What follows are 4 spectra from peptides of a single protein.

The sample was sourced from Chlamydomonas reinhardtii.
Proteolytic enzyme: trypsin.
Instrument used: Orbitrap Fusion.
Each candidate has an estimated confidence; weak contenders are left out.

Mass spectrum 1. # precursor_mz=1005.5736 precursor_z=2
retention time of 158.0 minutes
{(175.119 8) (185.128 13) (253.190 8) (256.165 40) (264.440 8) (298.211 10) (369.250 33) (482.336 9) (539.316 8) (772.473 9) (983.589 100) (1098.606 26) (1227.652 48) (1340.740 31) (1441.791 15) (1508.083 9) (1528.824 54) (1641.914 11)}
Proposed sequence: ALALLSTLEDPAITAELLR (0.99)
Annotation: 175.119 is y1; 983.589 is y9; 1098.606 is y10; 1227.652 is y11; 1340.740 is y12; 1441.791 is y13; 1528.824 is y14; 1641.914 is y15; 185.128 is b2; 256.165 is b3; 369.250 is b4; 482.336 is b5; 298.211 is int LAL

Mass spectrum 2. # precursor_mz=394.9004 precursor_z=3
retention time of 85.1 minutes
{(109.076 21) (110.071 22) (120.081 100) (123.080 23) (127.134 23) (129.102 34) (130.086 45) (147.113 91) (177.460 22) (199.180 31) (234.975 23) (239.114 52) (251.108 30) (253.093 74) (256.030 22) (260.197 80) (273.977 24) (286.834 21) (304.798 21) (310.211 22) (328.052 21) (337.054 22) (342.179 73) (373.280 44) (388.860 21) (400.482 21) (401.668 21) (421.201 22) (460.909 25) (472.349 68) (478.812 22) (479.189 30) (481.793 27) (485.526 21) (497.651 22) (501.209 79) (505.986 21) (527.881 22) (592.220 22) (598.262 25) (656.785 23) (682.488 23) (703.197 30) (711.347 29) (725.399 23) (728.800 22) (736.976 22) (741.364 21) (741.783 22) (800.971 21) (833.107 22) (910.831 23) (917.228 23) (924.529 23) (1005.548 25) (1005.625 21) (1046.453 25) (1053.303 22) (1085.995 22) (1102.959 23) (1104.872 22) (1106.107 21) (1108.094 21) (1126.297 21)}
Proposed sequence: FTHDPLVLLK (0.99)
Annotation: 147.113 is y1; 260.197 is y2; 373.280 is y3; 472.349 is y4; 682.488 is y6; 501.209 is b4; 251.108 is b4^2+; 598.262 is b5; 711.347 is b6; 129.102 is y1-18; 130.086 is y1-17; 310.211 is int PLV; 110.071 is immonium H; 120.081 is immonium F

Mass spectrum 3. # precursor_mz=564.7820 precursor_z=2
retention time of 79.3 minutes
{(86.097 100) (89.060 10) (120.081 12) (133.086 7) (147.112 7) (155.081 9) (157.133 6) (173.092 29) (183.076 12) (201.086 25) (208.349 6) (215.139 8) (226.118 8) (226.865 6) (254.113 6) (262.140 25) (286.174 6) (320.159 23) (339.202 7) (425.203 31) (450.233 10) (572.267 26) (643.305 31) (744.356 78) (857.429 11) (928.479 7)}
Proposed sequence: EAALTAFYDK (0.99)
Annotation: 147.112 is y1; 262.140 is y2; 425.203 is y3; 572.267 is y4; 643.305 is y5; 744.356 is y6; 857.429 is y7; 928.479 is y8; 201.086 is b2; 183.076 is b2-18; 254.113 is b3-18; 173.092 is a2; 215.139 is int LT; 286.174 is int ALT; 320.159 is int TAF; 86.097 is immonium L/I; 120.081 is immonium F

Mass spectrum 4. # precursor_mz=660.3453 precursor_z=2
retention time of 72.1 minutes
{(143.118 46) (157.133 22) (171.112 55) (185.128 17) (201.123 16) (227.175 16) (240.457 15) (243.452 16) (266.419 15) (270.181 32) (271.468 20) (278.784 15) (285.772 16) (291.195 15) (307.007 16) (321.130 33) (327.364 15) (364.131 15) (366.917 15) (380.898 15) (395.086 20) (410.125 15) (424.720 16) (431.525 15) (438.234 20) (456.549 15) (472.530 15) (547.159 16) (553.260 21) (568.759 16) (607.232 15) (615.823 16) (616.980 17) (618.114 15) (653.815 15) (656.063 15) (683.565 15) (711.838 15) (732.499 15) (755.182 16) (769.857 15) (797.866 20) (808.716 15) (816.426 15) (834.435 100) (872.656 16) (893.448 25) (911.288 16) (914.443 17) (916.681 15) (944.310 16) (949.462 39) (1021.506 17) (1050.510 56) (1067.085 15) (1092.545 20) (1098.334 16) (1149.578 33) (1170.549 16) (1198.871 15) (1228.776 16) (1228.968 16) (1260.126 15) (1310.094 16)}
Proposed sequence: AVVTDPALDGSFK (0.99)
Annotation: 438.234 is y4; 553.260 is y5; 834.435 is y8; 949.462 is y9; 1050.510 is y10; 1149.578 is y11; 171.112 is b2; 270.181 is b3; 816.426 is y8-18; 615.823 is y12-18^2+; 143.118 is a2

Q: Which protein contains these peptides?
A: Aminopeptidase N (CHLRE_17g736650v5, A0A2K3CRF7).

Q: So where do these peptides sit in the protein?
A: AVVTDPALDGSFK (676-688), ALALLSTLEDPAITAELLR (763-781), EAALTAFYDK (808-817), FTHDPLVLLK (818-827).

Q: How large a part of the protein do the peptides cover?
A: The covered part amounts to 52 of 950 residues (5%).